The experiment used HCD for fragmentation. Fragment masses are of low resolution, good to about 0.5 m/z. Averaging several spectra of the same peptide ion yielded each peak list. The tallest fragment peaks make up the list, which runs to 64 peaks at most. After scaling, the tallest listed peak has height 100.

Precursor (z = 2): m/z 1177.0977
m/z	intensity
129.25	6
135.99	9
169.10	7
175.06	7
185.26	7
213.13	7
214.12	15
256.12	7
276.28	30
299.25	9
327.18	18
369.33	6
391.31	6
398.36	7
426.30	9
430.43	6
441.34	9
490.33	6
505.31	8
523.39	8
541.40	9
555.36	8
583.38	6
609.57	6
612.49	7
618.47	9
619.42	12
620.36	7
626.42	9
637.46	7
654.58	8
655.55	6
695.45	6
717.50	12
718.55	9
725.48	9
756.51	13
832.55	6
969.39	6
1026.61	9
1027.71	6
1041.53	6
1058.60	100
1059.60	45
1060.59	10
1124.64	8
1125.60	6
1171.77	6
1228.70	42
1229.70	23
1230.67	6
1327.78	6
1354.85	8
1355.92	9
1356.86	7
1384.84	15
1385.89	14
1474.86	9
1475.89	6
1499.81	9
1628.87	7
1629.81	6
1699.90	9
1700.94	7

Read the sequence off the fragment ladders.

The precursor appears at m/z 1177.0977 with charge 2+; its neutral mass is 2352.181 Da.

y-ion series, C-terminus onward, starting at 19.018 (water plus a proton):
y1 175.06: +156.04 = R
y2 276.28: +101.22 = T
y3 391.31: +115.03 = D
y4 505.31: +114.00 = N
y5 618.47: +113.16 = L/I
y6 717.50: +99.03 = V
y7 832.55: +115.05 = D
y9 1058.60: +226.05 = possibly E + P, or L/I + L/I
y10 1171.77: +113.17 = L/I
y11 1228.70: +56.93 = G
y12 1327.78: +99.08 = V
y13 1384.84: +57.06 = G
y14 1499.81: +114.97 = D
y15 1628.87: +129.06 = E
y16 1699.90: +71.03 = A
The whole peptide (MH+) lies 653.29 above the last y ion, matching a gap of unknown composition

Stepping through the b ions from the N-terminus, beginning from a proton (1.007):
b? 214.12: +213.11 = possibly G + R, or N + V
b? 327.18: +113.06 = L/I
b? 426.30: +99.12 = V
b? 541.40: +115.10 = D
b? 654.58: +113.18 = L/I
b? 725.48: +70.90 = A
b? 1026.61: +301.13 = possibly D + W

Partial sequence: {213.11}LVDLAEDGVGL{226.05}DVLNDTR. L stands for leucine or isoleucine, which have the same mass.

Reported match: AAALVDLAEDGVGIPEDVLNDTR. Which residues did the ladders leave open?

Gap 213.11 -> AAA (213.111)
Gap 226.05 -> PE (226.095)
Its calculated mass is 2352.181 Da, and the precursor gives 2352.181.

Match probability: 0.99
Marked peaks:
175.06,y1 +R
276.28,y2 +T
391.31,y3 +D
505.31,y4 +N
618.47,y5 +L
717.50,y6 +V
832.55,y7 +D
1058.60,y9 +PE
1171.77,y10 +I
1228.70,y11 +G
1327.78,y12 +V
1384.84,y13 +G
1499.81,y14 +D
1628.87,y15 +E
1699.90,y16 +A
214.12,b3 +AAA
327.18,b4 +L
426.30,b5 +V
541.40,b6 +D
654.58,b7 +L
725.48,b8 +A
1026.61,b11 +EDG
1041.53,y9-17
523.39,b6-18
637.46,b7-17
299.25,a4
398.36,a5
626.42,a7
1027.71,b11 M+1
1059.60,y9 M+1
1229.70,y11 M+1
1385.89,y13 M+1
1629.81,y15 M+1
1700.94,y16 M+1